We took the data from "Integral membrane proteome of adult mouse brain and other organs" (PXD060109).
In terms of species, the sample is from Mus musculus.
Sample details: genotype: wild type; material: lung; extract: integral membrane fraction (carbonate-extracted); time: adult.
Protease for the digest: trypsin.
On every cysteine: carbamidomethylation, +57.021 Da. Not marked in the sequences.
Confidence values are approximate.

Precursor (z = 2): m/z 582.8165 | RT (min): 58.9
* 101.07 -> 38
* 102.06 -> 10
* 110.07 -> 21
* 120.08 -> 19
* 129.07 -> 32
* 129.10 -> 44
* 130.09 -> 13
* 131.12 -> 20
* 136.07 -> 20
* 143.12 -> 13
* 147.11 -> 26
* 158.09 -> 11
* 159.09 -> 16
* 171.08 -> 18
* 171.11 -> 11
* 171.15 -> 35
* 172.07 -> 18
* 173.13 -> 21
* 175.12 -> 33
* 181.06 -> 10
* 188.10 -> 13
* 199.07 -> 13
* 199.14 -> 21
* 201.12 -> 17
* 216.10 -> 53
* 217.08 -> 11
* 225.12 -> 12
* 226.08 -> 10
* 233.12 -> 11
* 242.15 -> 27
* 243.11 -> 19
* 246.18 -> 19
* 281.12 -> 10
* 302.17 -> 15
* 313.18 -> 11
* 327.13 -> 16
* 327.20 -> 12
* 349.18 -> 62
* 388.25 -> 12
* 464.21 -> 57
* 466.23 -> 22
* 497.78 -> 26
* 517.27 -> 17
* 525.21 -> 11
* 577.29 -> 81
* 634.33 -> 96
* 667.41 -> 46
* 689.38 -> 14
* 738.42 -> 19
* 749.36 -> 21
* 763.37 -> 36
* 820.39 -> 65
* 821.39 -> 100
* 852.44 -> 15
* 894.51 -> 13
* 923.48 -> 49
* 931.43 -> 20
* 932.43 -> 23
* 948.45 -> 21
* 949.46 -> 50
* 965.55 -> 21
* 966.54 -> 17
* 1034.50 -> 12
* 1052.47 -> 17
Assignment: IQAYTAELQK
Conf.: 0.99
Modified residues: none
Elemental formula: C52H85N13O17
Calculated mass: 1163.6186 Da
Share of listed intensity explained: 24%
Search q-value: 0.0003
Protein: Rhotekin-2 (Rtkn2, Q14B46)
Location: 58-67
Order not fixed by the main ion series: I1-Q2, A6-E7, L8-Q9
Ions assigned: 101.07 -> imm Q, 102.06 -> imm E, 129.10 -> y1-H2O, 130.09 -> y1-NH3, 136.07 -> imm Y, 147.11 -> y1, 225.12 -> b2-NH3, 242.15 -> b2, 313.18 -> b3, 388.25 -> y3, 517.27 -> y9-H2O(2+), 577.29 -> b5, 689.38 -> y6, 852.44 -> y7, 923.48 -> y8, 1034.50 -> y9-NH3
Another precursor seems to contribute: TNQGWLDSSR, charge 2, m/z 582.28; its peaks: 175.12 -> y1, 216.10 -> b2, 349.18 -> y3, 464.21 -> y4, 820.39 -> y7, 948.45 -> y8